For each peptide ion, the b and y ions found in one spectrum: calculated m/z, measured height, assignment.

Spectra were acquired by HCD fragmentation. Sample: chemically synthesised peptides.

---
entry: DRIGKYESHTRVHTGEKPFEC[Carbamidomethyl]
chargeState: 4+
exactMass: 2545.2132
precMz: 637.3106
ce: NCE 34
peakList:
  179.048: 100  # y1
  272.135: 8  # b2
  285.672: 1  # b5++
  308.091: 9  # y2
  367.203: 8  # b6++
  385.219: 2  # b3
  431.725: 7  # b7++
  442.241: 9  # b4
  448.565: 2  # b11+++
  455.159: 2  # y3
  475.241: 2  # b8++
  481.588: 1  # b12+++
  527.274: 13  # b13+++
  543.770: 8  # b9++
  552.212: 16  # y4
  560.957: 2  # b14+++
  562.267: 5  # y14+++
  570.336: 18  # b5
  579.964: 4  # b15+++
  594.294: 3  # b10++
  605.281: 6  # y15+++
  622.978: 17  # b16+++
  665.677: 10  # b17+++
  672.344: 6  # b11++
  680.307: 5  # y5
  680.327: 5  # y11++
  698.028: 3  # b18+++
  721.879: 3  # b12++
  730.851: 7  # y12++
  733.399: 3  # b6
  747.050: 4  # b19+++
  790.065: 4  # b20+++
  790.408: 18  # b13++
  799.381: 5  # y13++
  842.897: 5  # y14++
  862.442: 7  # b7
  866.371: 3  # y7
  907.418: 2  # y15++
  933.964: 13  # b16++
  967.419: 2  # y8
  998.011: 4  # b17++
  1046.538: 1  # b18++

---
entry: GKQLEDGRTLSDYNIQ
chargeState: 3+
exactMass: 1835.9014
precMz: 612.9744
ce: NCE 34
peakList:
  147.076: 100  # y1
  186.124: 23  # b2
  260.160: 16  # y2
  314.182: 16  # b3
  427.266: 9  # b4
  493.257: 1  # b9++
  549.799: 2  # b10++
  556.309: 6  # b5
  593.315: 3  # b11++
  650.828: 35  # b12++
  671.336: 5  # b6
  732.360: 9  # b13++
  789.381: 21  # b14++
  845.923: 2  # b15++
  884.458: 1  # b8
  1185.622: 1  # b11
  1300.649: 3  # b12
  1463.713: 2  # b13
  1577.755: 5  # b14

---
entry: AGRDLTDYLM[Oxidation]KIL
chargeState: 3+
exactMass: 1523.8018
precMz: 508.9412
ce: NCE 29
peakList:
  129.066: 1  # b2
  132.102: 48  # y1
  187.144: 1  # y3++
  200.601: 2  # b4++
  245.186: 5  # y2
  257.143: 2  # b5++
  260.662: 2  # y4++
  307.666: 14  # b6++
  317.204: 19  # y5++
  365.180: 37  # b7++
  373.281: 20  # y3
  398.736: 15  # y6++
  400.194: 8  # b4
  446.712: 15  # b8++
  456.249: 10  # y7++
  503.254: 6  # b9++
  513.278: 24  # b5
  520.316: 55  # y4
  576.771: 5  # b10++
  614.326: 23  # b6
  633.400: 38  # y5
  640.819: 12  # b11++
  697.361: 39  # b12++
  727.390: 1  # y12++
  729.353: 100  # b7
  796.464: 13  # y6
  892.416: 46  # b8
  911.491: 9  # y7
  1005.500: 15  # b9
  1152.535: 16  # b10
  1280.630: 2  # b11

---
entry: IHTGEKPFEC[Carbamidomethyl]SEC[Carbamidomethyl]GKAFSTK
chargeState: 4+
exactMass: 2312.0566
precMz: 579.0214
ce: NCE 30
peakList:
  147.113: 10  # y1
  248.160: 4  # y2
  251.150: 59  # b2
  335.193: 5  # y3
  341.200: 1  # y6++
  352.198: 7  # b3
  369.711: 3  # y7++
  382.208: 1  # b7++
  409.219: 1  # b4
  449.726: 9  # y8++
  455.743: 2  # b8++
  482.261: 5  # y4
  514.247: 2  # y9++
  520.264: 3  # b9++
  538.262: 4  # b5
  549.910: 20  # y14+++
  553.298: 12  # y5
  557.763: 4  # y10++
  592.608: 4  # y15+++
  600.279: 2  # b10++
  611.275: 1  # b16+++
  637.779: 8  # y11++
  643.795: 2  # b11++
  654.629: 13  # y17+++
  666.357: 4  # b6
  688.312: 100  # y18+++
  689.308: 32  # b18+++
  702.300: 9  # y12++
  708.317: 3  # b12++
  722.991: 2  # b19+++
  733.998: 7  # y19+++
  738.414: 5  # y7
  775.834: 9  # y13++
  816.843: 2  # b14++
  824.361: 27  # y14++
  898.445: 5  # y8
  1027.488: 2  # y9
  1114.520: 2  # y10

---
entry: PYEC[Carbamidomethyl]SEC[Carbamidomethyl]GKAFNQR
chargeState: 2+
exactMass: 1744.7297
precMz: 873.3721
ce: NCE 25
peakList:
  261.123: 39  # b2
  390.166: 38  # b3
  417.220: 23  # y3
  564.289: 18  # y4
  635.326: 68  # y5
  678.793: 49  # y11++
  743.314: 100  # y12++
  766.271: 13  # b6
  824.846: 96  # y13++
  980.473: 50  # y8
  1109.516: 13  # y9
  1111.418: 22  # b9
  1182.455: 15  # b10
  1196.548: 34  # y10
  1329.524: 20  # b11
  1356.578: 32  # y11
  1485.621: 17  # y12

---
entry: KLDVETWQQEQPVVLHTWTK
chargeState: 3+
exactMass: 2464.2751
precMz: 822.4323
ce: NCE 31
peakList:
  147.113: 31  # y1
  248.160: 12  # y2
  456.282: 9  # b4
  535.287: 29  # y4
  540.814: 29  # y9++
  585.324: 10  # b5
  672.346: 31  # y5
  686.372: 17  # b6
  785.430: 15  # y6
  872.451: 40  # b7
  884.499: 46  # y7
  1000.510: 35  # b8
  1080.620: 100  # y9
  1257.611: 27  # b10

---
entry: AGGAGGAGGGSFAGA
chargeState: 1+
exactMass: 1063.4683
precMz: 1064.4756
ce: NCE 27
peakList:
  218.114: 8  # y3
  314.146: 20  # b5
  371.167: 28  # b6
  442.204: 29  # b7
  499.226: 22  # b8
  556.247: 23  # b9
  566.257: 23  # y7
  613.269: 17  # b10
  623.278: 95  # y8
  694.315: 26  # y9
  700.301: 49  # b11
  751.337: 26  # y10
  808.358: 61  # y11
  847.369: 77  # b12
  918.406: 100  # b13
  936.417: 39  # y13
  975.428: 31  # b14
  993.438: 13  # y14